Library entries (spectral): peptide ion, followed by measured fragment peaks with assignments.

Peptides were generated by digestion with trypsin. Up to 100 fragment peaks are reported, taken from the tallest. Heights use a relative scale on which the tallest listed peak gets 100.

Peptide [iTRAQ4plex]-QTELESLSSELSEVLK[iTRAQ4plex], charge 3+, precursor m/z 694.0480
82.613	8	?
84.045	7	immonium E-18
85.132	6	?
86.096	100	immonium L/I
89.060	6	?
95.868	6	?
102.055	28	immonium E
118.496	6	?
120.081	7	?
133.086	6	?
157.081	7	?
199.070	8	internal ES-18
201.122	7	internal SL
217.082	11	internal ES
233.563	7	?
274.346	6	?
291.216	72	y1
404.299	71	y2
407.708	10	?
457.310	8	?
503.362	29	y3
541.862	8	?
616.343	13	b4
632.402	9	y4
695.817	8	?
719.437	14	y5
745.380	32	b5
768.844	8	?
783.231	7	?
814.401	41	b6-18
817.570	7	?
832.405	12	b6
891.881	8	?
927.457	9	?
Conf.: 99%

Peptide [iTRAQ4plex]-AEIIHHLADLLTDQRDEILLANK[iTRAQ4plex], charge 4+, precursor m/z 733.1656
86.096	30	immonium L/I
87.044	3	?
89.060	3	?
108.830	3	?
108.959	3	?
110.071	100	immonium H
120.081	3	?
126.522	3	?
145.106	4	?
167.642	4	?
210.254	4	?
223.155	8	?
270.535	3	?
291.215	16	y1
345.190	5	b2
361.760	3	?
405.258	5	y2
409.242	15	?
423.243	34	b6^2+
458.275	28	b3
465.785	6	?
476.294	17	y3
479.779	7	b7^2+
522.023	4	?
571.357	34	b4
572.813	20	b9^2+
589.376	4	y4
605.946	4	?
663.379	7	y10-18^2+
672.393	34	y10^2+
680.419	5	a5
708.414	27	b5
781.753	6	?
783.233	4	?
836.964	5	y13^2+
893.508	6	y14^2+
893.998	6	?
951.018	12	y15^2+
951.503	6	?
986.531	18	y16^2+
1043.077	13	y17^2+
1199.633	4	?
1941.052	4	?
2981.713	6	?
Conf.: 99%